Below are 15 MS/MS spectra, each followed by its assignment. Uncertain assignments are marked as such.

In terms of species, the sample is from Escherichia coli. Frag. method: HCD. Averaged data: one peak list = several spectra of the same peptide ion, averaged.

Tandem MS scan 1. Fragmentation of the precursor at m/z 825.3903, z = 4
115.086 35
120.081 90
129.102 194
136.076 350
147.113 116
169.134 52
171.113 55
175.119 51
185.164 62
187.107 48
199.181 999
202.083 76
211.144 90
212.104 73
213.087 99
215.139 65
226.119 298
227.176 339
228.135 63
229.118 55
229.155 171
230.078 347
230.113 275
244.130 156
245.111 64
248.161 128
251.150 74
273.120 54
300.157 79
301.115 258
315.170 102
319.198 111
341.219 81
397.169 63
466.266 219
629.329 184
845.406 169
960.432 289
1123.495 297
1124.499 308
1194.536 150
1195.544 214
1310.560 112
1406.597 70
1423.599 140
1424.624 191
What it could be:
1) M[+15.9949]AGASIQWLRDEM[+15.9949]KLINDAYDSEYFATK | 90%
Mods: oxidation on M1 and oxidation on M13; Calculated monoisotopic mass: 3297.5322 Da; Species: Escherichia coli; Order taken from the database: M1-I16, N17-D18, S22-E23
Fragment matches:
immonium F 120.081
y1-H2O 129.102
immonium Y 136.076
y1 147.113
b3-CH4SO 212.104
y2 248.161
int(NDA) 301.115
y5 2+ 315.170
y3 319.198
int(LIN) 341.219
y4 466.266
y5 629.329
y7 845.406
y8 960.432
y9 1123.495
y9 iso1 1124.499
y10 1194.536
y10 iso1 1195.544
y12 1423.599
y12 iso1 1424.624

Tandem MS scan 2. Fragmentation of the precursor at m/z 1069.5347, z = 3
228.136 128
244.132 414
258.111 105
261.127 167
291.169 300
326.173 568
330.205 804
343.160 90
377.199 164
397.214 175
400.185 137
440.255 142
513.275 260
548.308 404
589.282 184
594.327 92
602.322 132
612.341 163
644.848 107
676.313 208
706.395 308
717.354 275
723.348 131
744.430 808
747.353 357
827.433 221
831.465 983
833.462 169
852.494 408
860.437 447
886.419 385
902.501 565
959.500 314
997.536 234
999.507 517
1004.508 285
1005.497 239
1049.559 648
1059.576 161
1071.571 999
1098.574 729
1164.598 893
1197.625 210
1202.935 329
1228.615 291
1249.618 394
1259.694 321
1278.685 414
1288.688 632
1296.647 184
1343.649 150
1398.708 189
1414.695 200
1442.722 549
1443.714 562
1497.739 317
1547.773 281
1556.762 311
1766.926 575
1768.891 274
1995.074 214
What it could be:
1) LVGMEDLAEQIKKGEMNFDVVIASPDAMR | 90%
Mods: none; Calculated monoisotopic mass: 3205.5821 Da; Order taken from the database: L1-V2, G3-I11, K12-V20, P25-D26, A27-R29
Fragment matches:
y3 377.199
y5 589.282
y6 676.313
y7 747.353
y8 860.437
y9 959.500
y18 2+ 1004.508
b27-NH3 2+ 1442.722
y27 2+ 1497.739

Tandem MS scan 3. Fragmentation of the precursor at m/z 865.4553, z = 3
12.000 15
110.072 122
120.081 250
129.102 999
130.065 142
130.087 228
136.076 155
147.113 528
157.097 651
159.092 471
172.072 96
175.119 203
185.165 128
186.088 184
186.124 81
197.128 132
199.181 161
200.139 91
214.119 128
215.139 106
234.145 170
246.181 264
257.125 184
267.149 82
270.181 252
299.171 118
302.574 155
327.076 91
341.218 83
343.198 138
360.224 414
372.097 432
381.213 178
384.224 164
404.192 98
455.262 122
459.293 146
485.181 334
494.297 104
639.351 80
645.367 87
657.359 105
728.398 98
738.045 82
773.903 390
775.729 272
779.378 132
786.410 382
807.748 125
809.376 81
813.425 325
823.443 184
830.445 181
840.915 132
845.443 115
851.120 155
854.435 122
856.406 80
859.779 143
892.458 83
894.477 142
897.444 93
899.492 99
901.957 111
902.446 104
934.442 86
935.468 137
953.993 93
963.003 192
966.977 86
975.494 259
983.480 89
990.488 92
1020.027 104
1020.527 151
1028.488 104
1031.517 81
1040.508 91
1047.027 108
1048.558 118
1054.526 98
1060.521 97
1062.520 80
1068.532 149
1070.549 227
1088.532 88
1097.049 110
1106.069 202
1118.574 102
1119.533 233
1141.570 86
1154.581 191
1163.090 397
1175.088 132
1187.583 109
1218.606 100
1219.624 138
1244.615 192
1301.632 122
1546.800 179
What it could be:
1) LTLPKDFLWGGAVAAHQVEGGWNK | 60%
2) other | 40%
Fragment matches:
immonium H 110.072
immonium F 120.081
y1-H2O 129.102
y1-NH3 130.087
y1 147.113
immonium W 159.092
b2-H2O 197.128
b2 215.139
b16-H2O 2+ 830.445
precursor-NH3 3+ 859.779
b17-H2O 2+ 894.477
y9 1054.526
b10-NH3 1154.581

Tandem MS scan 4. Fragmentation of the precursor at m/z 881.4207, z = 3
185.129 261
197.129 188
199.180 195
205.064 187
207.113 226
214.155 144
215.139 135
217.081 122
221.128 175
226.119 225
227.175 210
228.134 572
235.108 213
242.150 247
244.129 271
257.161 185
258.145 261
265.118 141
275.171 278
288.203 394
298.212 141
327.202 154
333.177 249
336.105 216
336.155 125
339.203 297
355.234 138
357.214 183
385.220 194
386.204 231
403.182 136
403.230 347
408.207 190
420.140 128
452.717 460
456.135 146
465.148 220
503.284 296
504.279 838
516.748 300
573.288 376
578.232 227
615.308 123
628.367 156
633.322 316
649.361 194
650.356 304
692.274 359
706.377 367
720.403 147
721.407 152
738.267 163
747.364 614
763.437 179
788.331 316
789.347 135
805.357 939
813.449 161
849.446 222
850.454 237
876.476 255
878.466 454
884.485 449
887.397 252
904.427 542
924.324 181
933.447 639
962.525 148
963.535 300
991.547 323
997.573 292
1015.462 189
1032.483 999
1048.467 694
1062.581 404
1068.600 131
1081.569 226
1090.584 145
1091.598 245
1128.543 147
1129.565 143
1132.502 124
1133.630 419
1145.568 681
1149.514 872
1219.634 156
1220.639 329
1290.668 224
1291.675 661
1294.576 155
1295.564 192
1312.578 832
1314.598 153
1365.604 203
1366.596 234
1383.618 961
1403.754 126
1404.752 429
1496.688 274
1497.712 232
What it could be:
1) M[+15.9949]GMELNLVQ[+0.9840]LIAYTDWNETQQK | 95%
Mods: oxidation on M1 and deamidation on Q9; Calculated monoisotopic mass: 2641.2404 Da; Species: Escherichia coli; Order taken from the database: M1-G2, Q9-I11, Q21-K22
Fragment matches:
int(IA) 185.129
int(LI-CO) 199.180
b2 205.064
int(AY-CO) 207.113
int(TD) 217.081
int(LI) 227.175
int(LN) 228.134
int(AY) 235.108
y4-NH3 2+ 244.129
y2-H2O 257.161
y2-NH3 258.145
int(YT) 265.118
y2 275.171
int(LIA) 298.212
int(NLV) 327.202
b3 336.105
int(AYT) 336.155
y3-H2O 385.220
y3-NH3 386.204
y3 403.230
b4 465.148
y4 504.279
b5 578.232
y5-H2O 615.308
y5 633.322
b6 692.274
y6 747.364
b7-NH3 788.331
b7-NH3 iso1 789.347
b7 805.357
b8-NH3 887.397
b8 904.427
y7 933.447
b9-H2O 1015.462
y8 1048.467
b10-H2O 1128.543
b10-H2O iso1 1129.565
y9-NH3 1132.502
y19-NH3 2+ 1145.568
y9 1149.514
y10-H2O 1294.576
y10-NH3 1295.564
y10 1312.578
y11-H2O 1365.604
y11-NH3 1366.596
y11 1383.618

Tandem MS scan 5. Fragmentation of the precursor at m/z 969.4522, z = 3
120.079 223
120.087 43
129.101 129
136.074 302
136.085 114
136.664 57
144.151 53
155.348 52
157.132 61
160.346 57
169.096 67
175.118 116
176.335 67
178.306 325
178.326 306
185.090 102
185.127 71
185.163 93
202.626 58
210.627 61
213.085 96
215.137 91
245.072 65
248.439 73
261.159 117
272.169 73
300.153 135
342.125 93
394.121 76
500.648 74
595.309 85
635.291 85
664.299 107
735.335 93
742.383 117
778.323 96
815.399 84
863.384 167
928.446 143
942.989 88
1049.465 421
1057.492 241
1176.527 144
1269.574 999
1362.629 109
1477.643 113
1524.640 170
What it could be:
1) LSNTPHYDTFYGGAIPDEWFSGYLR | 90%
Mods: none; Calculated monoisotopic mass: 2905.3348 Da; Species: Escherichia coli; Order taken from the database: L1-F10, Y11-A14, P16-D17, S21-L24
Fragment matches:
immonium F 120.079
immonium Y 136.074
int(AI-CO) 157.132
y1 175.118
int(PD-CO) 185.090
int(AI) 185.127
int(PD) 213.085
int(DE) 245.072
int(PDE) 342.125
y5 595.309
y10 2+ 635.291
y6 742.383
y7 928.446
y8 1057.492
b10 1176.527
y10 1269.574
b14 1524.640

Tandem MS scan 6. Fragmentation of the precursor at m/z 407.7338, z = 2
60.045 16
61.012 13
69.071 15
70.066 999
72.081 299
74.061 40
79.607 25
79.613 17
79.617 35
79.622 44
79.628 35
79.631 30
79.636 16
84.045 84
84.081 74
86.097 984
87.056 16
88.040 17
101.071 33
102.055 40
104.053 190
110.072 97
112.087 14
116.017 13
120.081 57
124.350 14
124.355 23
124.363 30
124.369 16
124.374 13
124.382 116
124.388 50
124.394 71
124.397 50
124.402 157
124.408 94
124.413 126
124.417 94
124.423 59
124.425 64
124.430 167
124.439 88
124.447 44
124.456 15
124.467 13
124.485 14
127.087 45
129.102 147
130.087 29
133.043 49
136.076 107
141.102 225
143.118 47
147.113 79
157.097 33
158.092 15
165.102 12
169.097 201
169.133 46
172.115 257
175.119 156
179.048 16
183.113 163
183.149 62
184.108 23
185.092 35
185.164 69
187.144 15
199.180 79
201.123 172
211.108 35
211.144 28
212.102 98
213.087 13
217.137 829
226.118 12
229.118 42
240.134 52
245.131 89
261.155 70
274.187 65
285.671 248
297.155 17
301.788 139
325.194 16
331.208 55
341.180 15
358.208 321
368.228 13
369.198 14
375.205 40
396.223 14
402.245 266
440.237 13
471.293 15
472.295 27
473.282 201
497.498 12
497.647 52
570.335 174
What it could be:
1) MLPAAGVR | 99%
Mods: none; Calculated monoisotopic mass: 813.4531 Da; Species: Escherichia coli; Order taken from the database: M1-L2
Fragment matches:
immonium P 70.066
immonium V 72.081
immonium L/I 86.097
immonium M 104.053
immonium R-NH3 112.087
int(GV-CO) 129.102
int(PA-CO) 141.102
int(GV) 157.097
y1-NH3 158.092
int(PA) 169.097
y1 175.119
int(LP-CO) 183.149
int(LP) 211.144
a2 217.137
int(PAA) 240.134
b2 245.131
y2 274.187
y6 2+ 285.671
int(PAAG) 297.155
y3 331.208
int(PAAGV) 396.223
y4 402.245
y5 473.282
y6 570.335

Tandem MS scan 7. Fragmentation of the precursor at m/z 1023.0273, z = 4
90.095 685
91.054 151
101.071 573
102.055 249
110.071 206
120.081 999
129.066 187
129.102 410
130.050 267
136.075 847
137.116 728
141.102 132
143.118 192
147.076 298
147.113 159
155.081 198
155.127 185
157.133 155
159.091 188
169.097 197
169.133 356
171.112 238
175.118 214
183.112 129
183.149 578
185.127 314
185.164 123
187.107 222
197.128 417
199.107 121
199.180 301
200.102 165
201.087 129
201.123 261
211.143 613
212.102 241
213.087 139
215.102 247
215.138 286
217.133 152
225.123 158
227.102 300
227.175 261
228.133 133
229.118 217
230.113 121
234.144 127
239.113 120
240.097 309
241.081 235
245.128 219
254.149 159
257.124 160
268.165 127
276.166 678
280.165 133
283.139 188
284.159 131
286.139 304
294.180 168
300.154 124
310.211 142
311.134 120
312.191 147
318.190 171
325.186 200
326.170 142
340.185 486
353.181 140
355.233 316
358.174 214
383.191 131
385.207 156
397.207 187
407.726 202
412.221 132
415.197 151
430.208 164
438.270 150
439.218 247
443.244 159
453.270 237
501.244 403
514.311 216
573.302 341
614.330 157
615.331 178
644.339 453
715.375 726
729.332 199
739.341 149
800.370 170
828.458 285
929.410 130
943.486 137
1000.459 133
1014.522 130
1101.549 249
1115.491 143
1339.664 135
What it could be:
1) LLQLSTLELQQELQQALESN[+0.9840]PLLEQIDTHEEIDTR | 60%
2) IMQQLAEEGKTMVVVTHEMGFARHVSTHVIFLHQGK | 10%
3) other | 30%
Fragment matches for the leading candidate:
immonium Q 101.071
immonium E 102.055
immonium H 110.071
y1 175.118
a2 199.180
b2 227.175
y2 276.166
b3 355.233
y8 1000.459
y9 1115.491

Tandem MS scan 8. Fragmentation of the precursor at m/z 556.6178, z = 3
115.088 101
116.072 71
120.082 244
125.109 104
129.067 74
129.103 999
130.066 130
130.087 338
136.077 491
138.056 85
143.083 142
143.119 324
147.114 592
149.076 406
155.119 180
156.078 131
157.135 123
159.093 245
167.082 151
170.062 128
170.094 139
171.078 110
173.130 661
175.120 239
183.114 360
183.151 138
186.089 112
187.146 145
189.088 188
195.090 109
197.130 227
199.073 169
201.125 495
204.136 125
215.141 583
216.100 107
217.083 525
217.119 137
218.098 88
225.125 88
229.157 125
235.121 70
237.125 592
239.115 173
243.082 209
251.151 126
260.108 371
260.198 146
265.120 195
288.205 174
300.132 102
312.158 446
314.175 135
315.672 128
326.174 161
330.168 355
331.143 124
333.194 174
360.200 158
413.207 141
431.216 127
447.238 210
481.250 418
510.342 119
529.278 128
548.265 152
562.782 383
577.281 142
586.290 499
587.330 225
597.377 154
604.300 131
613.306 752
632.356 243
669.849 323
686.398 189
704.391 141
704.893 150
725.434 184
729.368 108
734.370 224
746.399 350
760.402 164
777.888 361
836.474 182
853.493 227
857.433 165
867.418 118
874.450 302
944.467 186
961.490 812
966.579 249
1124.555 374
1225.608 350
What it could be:
1) LSEITYSQNGKNWK | 99%
Mods: none; Calculated monoisotopic mass: 1666.8315 Da; Species: Escherichia coli; Order taken from the database: G10-K11
Fragment matches:
y1-H2O 129.103
y1-NH3 130.087
immonium Y 136.077
y1 147.114
immonium W 159.093
a2 173.130
b2-H2O 183.114
int(IT-CO) 187.146
int(SE-CO) 189.088
int(IT-H2O) 197.130
int(SE-H2O) 199.073
b2 201.125
int(IT) 215.141
int(SQ) 216.100
int(SE) 217.083
int(TY-CO) 237.125
int(TY) 265.120
int(QNG) 300.132
b3-H2O 312.158
b3 330.168
y2 333.194
int(SEIT) 431.216
y3 447.238
y8 2+ 481.250
y9 2+ 562.782
y10-H2O 2+ 604.300
y10 2+ 613.306
y5 632.356
y11 2+ 669.849
y6-NH3 729.368
y12 2+ 734.370
y6 746.399
y13 2+ 777.888
y7-NH3 857.433
y7 874.450
y8-NH3 944.467
y8 961.490
y9 1124.555
y10 1225.608

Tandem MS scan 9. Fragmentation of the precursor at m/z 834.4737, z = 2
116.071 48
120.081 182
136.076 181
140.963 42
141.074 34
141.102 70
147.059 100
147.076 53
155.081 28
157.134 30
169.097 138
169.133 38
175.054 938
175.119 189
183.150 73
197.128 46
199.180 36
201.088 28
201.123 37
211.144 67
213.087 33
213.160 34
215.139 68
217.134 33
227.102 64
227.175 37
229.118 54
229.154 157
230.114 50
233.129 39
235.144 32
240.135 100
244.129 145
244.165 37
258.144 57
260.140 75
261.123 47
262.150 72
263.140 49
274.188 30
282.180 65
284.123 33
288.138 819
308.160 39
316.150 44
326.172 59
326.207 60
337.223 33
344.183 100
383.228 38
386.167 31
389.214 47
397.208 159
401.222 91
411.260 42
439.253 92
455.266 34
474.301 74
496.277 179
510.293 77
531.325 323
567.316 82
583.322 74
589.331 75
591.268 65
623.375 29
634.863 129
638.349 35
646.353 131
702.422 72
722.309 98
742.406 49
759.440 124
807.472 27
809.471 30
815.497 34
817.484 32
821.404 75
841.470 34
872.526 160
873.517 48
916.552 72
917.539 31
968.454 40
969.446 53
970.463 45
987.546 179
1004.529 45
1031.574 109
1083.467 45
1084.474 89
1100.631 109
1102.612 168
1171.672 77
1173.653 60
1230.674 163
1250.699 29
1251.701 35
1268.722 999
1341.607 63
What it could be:
1) [+42.0106]-MIIPALDLIDGTVVR | 99%
Mods: acetylation on the N-terminus; Calculated monoisotopic mass: 1666.9328 Da; Species: Escherichia coli; Order taken from the database: M1-I3, T12-V13
Fragment matches:
y1 175.119
int(GTV-H2O) 240.135
int(GTV) 258.144
y2 274.188
int(IPA) 282.180
int(PALD) 397.208
y4 474.301
int(PALDL) 510.293
y5 531.325
int(PALDLI) 623.375
y12 2+ 634.863
y6 646.353
y7-NH3 742.406
y7 759.440
y8 872.526
y8 iso1 873.517
y9 987.546
y10 1100.631
y11 1171.672
y12-H2O 1250.699
y12-NH3 1251.701
y12 1268.722

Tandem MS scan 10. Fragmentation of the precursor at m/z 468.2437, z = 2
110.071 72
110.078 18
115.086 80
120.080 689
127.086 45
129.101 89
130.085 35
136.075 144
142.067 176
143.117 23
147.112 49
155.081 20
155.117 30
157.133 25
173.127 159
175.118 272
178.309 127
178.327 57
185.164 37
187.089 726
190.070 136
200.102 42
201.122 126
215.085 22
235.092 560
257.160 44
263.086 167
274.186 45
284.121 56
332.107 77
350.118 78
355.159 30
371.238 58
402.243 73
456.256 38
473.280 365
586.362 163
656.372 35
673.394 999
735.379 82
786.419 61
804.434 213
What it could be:
1) MMSIAQVR | 99%
Mods: none; Calculated monoisotopic mass: 934.4728 Da; Species: Escherichia coli; Order taken from the database: none
Fragment matches:
int(SI-CO) 173.127
y1 175.118
int(AQ) 200.102
int(SI) 201.122
a2 235.092
y2-NH3 257.160
b2 263.086
y2 274.186
b3-H2O 332.107
b3 350.118
y3 402.243
y4-NH3 456.256
y4 473.280
y5 586.362
y6-NH3 656.372
y6 673.394
y7-H2O 786.419
y7 804.434

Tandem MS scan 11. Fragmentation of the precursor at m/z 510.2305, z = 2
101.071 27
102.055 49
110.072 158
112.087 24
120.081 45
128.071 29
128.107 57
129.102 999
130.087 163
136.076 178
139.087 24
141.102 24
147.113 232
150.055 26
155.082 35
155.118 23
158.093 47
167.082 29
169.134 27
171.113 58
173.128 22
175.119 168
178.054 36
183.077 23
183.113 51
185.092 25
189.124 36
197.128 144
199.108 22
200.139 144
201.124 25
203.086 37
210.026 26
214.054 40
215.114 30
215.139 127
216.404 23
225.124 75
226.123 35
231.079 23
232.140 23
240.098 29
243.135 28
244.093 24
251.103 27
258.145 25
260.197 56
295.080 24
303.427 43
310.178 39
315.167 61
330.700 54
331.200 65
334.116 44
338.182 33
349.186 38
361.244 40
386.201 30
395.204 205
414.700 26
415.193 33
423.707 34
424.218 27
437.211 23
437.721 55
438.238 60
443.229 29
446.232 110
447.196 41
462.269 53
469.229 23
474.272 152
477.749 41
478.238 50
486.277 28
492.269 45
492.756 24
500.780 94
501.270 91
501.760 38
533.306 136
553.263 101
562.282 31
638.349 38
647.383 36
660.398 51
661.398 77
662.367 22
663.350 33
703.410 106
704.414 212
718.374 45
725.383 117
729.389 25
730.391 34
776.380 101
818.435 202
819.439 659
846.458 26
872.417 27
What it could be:
1) M[+15.9949]M[+15.9949]SNYTLK | 90%
Mods: oxidation on M1 and oxidation on M2; Calculated monoisotopic mass: 1018.4464 Da; Species: Escherichia coli; Order taken from the database: N4-Y5
Fragment matches:
y1-H2O 129.102
y1-NH3 130.087
immonium Y 136.076
y1 147.113
b2-CH4SO 231.079
y2 260.197
b2 295.080
y3 361.244
precursor-CH4SO 2+ 478.238
y5 638.349
y6 725.383
y7 872.417

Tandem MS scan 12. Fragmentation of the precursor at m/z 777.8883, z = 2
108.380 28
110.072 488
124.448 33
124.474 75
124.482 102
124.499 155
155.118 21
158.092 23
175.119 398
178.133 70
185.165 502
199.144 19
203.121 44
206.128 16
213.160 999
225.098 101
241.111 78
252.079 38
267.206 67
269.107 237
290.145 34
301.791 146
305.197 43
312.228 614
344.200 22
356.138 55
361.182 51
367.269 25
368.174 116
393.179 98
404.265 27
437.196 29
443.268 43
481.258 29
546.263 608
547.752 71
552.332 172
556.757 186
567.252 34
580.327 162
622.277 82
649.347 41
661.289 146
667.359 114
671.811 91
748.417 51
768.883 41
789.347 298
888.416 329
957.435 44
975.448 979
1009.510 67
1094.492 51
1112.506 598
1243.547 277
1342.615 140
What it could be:
1) LVVMHSVQDGQADR | 99%
Mods: none; Calculated monoisotopic mass: 1553.7620 Da; Order taken from the database: L1-V2, G10-Q11
Fragment matches:
immonium H 110.072
y1-NH3 158.092
y1 175.119
a2 185.165
int(VV) 199.144
b2 213.160
int(HS) 225.098
int(MH-CO) 241.111
int(MH) 269.107
y2 290.145
b3 312.228
int(MHS) 356.138
y3 361.182
int(VMH) 368.174
b4 443.268
y5 546.263
y10-H2O 2+ 547.752
a5 552.332
y10 2+ 556.757
b5 580.327
y11 2+ 622.277
b6-H2O 649.347
y6 661.289
b6 667.359
y12 2+ 671.811
b7-H2O 748.417
precursor-H2O 2+ 768.883
y7 789.347
y8 888.416
y9-H2O 957.435
y9 975.448
b9 1009.510
y10-H2O 1094.492
y10 1112.506
y11 1243.547
y12 1342.615

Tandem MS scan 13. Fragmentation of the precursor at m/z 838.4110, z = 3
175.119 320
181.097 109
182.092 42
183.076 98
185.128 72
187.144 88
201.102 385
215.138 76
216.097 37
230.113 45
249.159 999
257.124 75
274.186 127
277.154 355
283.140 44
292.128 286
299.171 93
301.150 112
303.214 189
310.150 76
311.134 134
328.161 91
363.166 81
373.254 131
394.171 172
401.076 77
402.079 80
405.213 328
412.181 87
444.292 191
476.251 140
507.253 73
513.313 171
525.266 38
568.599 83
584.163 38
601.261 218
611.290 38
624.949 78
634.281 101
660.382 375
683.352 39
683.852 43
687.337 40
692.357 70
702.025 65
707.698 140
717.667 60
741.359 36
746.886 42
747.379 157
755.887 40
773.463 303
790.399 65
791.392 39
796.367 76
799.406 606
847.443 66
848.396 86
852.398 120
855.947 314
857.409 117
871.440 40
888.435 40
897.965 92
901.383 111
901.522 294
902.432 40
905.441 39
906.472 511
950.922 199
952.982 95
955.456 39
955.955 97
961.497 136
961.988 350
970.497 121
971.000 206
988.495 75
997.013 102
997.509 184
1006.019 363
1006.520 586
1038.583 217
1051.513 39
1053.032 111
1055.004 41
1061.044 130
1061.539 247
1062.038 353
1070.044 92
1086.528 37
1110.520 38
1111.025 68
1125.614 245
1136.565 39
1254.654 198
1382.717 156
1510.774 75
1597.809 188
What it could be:
1) LYQAQTLSQQESH[+79.9663]QLFSAVVR | 99%
Mods: phosphorylation on H13; Calculated monoisotopic mass: 2512.2112 Da; Species: Escherichia coli; Order taken from the database: L1-Y2, T6-L7, S8-S12, H13-S17
Fragment matches:
y1 175.119
a2 249.159
y2 274.186
b2 277.154
int(AQT-H2O) 283.140
int(AQT) 301.150
int(QAQ) 328.161
int(YQA) 363.166
y3 373.254
b3 405.213
y4 444.292
b4 476.251
y5-H2O 513.313
y6-H2O 660.382
b6-H2O 687.337
y7-H2O 773.463
y13-NH3 2+ 796.367
y14 2+ 848.396
b8-NH3 888.435
y8-H2O 901.522
y16 2+ 955.456
y18 2+ 1055.004
y19-NH3 2+ 1110.520
y19-NH3 2+ iso1 1111.025
y9 1136.565

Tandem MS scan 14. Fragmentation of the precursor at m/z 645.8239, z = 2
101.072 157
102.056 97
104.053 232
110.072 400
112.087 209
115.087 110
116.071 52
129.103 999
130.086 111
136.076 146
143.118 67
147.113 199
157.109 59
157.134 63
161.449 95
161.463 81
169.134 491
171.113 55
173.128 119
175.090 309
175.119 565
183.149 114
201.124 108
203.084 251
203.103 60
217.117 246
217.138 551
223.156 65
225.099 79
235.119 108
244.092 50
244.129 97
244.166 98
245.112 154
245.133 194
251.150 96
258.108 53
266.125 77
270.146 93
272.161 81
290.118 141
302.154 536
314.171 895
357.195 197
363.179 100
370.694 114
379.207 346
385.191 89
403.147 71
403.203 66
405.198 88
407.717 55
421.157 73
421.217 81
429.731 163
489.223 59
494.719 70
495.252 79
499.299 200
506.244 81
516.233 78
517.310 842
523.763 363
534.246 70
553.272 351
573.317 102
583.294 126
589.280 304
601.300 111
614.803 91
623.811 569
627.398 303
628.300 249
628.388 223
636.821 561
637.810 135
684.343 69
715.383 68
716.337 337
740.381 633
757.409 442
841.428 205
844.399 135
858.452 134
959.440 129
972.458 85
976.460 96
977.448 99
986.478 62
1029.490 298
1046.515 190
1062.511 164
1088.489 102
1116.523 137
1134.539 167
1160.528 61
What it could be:
1) LMGMTPTGNGRR | 99%
Mods: none; Calculated monoisotopic mass: 1289.6333 Da; Species: Escherichia coli; Order taken from the database: P6-R11
Fragment matches:
immonium M 104.053
immonium R-NH3 112.087
y1-H2O 157.109
y1 175.119
a2 217.138
b2 245.133
int(GMT) 290.118
b3 302.154
y7-NH3 2+ 370.694
y7 2+ 379.207
int(GNGR) 385.191
int(MGMT) 421.157
y8-NH3 2+ 421.217
y8 2+ 429.731
y9 2+ 495.252
a5 506.244
b5-H2O 516.233
y10 2+ 523.763
b5 534.246
int(PTGNGR) 583.294
y11 2+ 589.280
precursor-H2O 2+ 636.821
y7-NH3 740.381
y7 757.409
y8-NH3 841.428
y8 858.452
y9-NH3 972.458
y10-NH3 1029.490
y10 1046.515
b11 1116.523
y11-NH3 1160.528

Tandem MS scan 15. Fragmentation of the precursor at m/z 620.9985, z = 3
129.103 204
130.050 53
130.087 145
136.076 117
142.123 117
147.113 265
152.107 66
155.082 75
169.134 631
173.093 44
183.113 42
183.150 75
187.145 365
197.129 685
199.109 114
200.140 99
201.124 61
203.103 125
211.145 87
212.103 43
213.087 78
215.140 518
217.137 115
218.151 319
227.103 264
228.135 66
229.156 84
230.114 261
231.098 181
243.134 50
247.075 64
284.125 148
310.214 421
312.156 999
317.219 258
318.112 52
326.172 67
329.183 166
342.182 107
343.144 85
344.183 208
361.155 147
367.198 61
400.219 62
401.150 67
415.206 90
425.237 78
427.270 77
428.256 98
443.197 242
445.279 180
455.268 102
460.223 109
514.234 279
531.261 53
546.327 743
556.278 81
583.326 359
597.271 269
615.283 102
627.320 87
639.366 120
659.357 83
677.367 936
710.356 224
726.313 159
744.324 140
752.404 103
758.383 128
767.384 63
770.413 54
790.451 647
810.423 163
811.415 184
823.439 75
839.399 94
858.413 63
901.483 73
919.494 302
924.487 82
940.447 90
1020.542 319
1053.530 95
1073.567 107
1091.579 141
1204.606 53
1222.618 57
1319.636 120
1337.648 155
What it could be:
1) LTIPVDMATELMTQVAK | 99%
Mods: none; Calculated monoisotopic mass: 1859.9737 Da; Order taken from the database: L1-T2, P4-V5
Fragment matches:
y1-H2O 129.103
y1-NH3 130.087
y1 147.113
int(AT-H2O) 155.082
int(AT) 173.093
int(IP-CO) 183.150
a2 187.145
b2-H2O 197.129
y2-H2O 200.140
y2-NH3 201.124
int(TE-CO) 203.103
int(IP) 211.145
int(TQ-H2O) 212.103
int(TE-H2O) 213.087
b2 215.140
y2 218.151
int(QV) 228.135
int(TQ) 230.114
int(TE) 231.098
int(EL) 243.134
int(DM) 247.075
b3-H2O 310.214
int(PVD) 312.156
y3 317.219
int(DMA) 318.112
int(TEL-H2O) 326.172
int(TQV) 329.183
int(MTQ-H2O) 343.144
int(TEL) 344.183
int(MTQ) 361.155
int(TQVA) 400.219
int(IPVD) 425.237
y4-H2O 427.270
y4-NH3 428.256
int(PVDM) 443.197
y4 445.279
int(MTQV) 460.223
int(PVDMA) 514.234
y5 546.327
int(PVDMAT) 615.283
y6-H2O 659.357
y6 677.367
y13-NH3 2+ 710.356
b7-H2O 752.404
y14-H2O 2+ 758.383
y14 2+ 767.384
b7 770.413
y7 790.451
b8-H2O 823.439
y8-H2O 901.483
y8 919.494
b9-H2O 924.487
y9 1020.542
b10-H2O 1053.530
y10-H2O 1073.567
y10 1091.579
y11-H2O 1204.606
y11 1222.618
y12-H2O 1319.636
y12 1337.648